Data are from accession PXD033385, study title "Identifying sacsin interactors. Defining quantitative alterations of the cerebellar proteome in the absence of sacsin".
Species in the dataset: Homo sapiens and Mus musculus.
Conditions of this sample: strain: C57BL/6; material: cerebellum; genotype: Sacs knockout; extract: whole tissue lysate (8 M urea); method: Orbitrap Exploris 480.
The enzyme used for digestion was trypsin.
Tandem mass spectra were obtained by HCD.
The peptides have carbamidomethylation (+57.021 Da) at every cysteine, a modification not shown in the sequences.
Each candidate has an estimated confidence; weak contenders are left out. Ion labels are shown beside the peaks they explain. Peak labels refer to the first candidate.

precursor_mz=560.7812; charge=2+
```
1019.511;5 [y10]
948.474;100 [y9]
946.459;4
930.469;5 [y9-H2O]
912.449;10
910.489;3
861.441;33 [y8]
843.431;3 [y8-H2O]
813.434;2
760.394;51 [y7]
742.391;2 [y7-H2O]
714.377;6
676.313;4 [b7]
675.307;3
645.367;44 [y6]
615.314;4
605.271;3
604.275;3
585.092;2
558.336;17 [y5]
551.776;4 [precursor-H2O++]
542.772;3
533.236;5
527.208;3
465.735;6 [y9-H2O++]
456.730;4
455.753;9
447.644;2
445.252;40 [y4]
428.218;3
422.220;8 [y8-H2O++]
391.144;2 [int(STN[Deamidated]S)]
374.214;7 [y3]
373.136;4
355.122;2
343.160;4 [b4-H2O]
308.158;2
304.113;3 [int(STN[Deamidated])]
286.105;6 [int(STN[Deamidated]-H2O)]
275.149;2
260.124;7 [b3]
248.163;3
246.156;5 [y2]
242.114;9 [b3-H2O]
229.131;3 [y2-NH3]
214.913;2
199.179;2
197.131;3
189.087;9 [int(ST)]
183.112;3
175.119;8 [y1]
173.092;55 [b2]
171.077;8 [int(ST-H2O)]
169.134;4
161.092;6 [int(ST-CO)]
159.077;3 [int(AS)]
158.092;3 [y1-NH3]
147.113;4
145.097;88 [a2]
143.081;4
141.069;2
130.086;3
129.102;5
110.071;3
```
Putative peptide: TASTN[Deamidated]SIAQAR (prob. 0.99)
Modifications: deamidation on N5
Formula: C44H77N15O19
Monoisotopic mass: 1119.5520 Da
Precursor error: -3.7 ppm
Explained intensity: 82%
Cleavages seen: 10 of 10
Protein: Guanine nucleotide-binding protein G(I)/G(S)/G(O) subunit gamma-12 (Gng12, Q9DAS9)
Organism: Mus musculus
Measured neutral mass: 1119.548 Da
Stretches of unproven order: none